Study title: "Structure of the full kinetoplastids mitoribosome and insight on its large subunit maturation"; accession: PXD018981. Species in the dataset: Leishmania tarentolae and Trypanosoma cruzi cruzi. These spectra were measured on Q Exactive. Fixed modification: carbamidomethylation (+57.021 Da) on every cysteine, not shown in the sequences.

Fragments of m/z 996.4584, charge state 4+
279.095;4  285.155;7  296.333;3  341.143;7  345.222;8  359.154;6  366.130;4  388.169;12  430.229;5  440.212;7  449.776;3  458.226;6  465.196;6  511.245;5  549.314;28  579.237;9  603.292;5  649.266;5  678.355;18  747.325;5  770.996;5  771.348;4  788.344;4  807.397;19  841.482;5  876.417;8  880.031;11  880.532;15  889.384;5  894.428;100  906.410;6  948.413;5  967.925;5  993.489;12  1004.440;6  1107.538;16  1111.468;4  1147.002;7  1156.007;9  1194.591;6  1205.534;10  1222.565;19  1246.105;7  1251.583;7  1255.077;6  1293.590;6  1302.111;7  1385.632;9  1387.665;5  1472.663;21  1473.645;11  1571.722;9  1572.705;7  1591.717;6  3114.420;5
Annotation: no ion series assigned
ID: no confident match
Measured neutral mass: 3981.804 Da